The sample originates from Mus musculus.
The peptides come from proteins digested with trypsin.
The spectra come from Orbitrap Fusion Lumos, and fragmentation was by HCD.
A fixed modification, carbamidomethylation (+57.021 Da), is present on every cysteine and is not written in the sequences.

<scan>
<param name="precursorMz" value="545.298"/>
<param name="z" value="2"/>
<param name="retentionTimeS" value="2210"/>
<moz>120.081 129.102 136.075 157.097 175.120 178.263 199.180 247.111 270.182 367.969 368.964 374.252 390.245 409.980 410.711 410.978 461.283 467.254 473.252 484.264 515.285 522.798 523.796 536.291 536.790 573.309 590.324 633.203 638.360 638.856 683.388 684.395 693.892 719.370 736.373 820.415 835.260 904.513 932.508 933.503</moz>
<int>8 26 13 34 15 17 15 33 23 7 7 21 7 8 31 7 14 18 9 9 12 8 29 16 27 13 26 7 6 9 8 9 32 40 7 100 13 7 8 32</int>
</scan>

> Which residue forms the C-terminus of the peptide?
R, that is, arginine.

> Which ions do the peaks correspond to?
175.120 y1 +R, 390.245 y3 +SK, 461.283 y4 +A, 590.324 y5 +E, 719.370 y6 +E, 820.415 y7 +T, 410.711 y7++, 933.503 y8 +I, 467.254 y8++, 157.097 b1 +[+43.0058]-L, 270.182 b2 +I, 129.102 a1, 536.291 precursor-H2O++, 536.790 precursor-NH3++

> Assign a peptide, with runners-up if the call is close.
[+43.0058]-LITEEASKR [85%]

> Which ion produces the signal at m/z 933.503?
Peak m/z 933.503 -> y8: the last 8 residues (ITEEASKR), charge 1+.

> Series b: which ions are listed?
b1 and b2.

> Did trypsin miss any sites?
n = 1; after K8.

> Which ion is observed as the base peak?
The annotation at m/z 820.415 is y7, which stands for the last 7 residues (TEEASKR), charge 1+.